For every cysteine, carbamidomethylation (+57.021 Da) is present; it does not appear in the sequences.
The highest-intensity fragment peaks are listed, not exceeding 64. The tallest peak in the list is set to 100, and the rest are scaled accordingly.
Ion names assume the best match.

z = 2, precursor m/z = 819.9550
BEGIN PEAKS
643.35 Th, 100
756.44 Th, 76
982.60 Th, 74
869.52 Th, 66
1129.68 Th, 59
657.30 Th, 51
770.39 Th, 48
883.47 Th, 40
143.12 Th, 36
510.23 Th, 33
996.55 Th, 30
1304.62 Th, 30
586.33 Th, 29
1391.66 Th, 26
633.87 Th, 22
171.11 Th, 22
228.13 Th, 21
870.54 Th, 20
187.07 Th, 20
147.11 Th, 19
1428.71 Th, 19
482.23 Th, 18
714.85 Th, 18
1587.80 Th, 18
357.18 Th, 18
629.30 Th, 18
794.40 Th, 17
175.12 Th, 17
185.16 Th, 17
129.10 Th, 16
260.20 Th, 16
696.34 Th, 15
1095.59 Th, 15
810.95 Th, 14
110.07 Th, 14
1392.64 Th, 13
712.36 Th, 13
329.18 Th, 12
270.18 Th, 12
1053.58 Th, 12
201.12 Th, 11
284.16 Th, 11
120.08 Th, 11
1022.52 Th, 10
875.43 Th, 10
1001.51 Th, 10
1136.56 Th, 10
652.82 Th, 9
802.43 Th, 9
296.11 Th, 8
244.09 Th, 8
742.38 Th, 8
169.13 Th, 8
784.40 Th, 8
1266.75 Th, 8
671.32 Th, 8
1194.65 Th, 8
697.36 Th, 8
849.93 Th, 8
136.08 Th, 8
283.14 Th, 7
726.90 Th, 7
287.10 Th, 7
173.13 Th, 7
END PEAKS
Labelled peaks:
175.12 → y1 +R
586.33 → y6
643.35 → y7 +G
756.44 → y8 +L
869.52 → y9 +L
982.60 → y10 +L
1129.68 → y11 +F
1266.75 → y12 +H
633.87 → y12++
726.90 → y14++ +AD
510.23 → b5
657.30 → b6 +F
770.39 → b7 +L
883.47 → b8 +L
996.55 → b9 +L
1053.58 → b10 +G
482.23 → a5
629.30 → a6
810.95 → precursor-H2O++
143.12 → int(LG-CO)
171.11 → int(LG)
187.07 → int(AD)
283.14 → int(GPAG)
110.07 → immonium H
120.08 → immonium F
Leading candidate: VSADHFLLLGPAGSVR
Estimated confidence: almost certain
Modifications: none | Elemental formula: C74H119N21O21 | Share of listed intensity explained: 62% | Measured neutral mass: 1637.895 Da

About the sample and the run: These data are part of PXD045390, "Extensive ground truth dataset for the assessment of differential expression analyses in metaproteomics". Proteins were subjected to digestion with trypsin. Instrument: Orbitrap Exploris 480; fragmentation: HCD.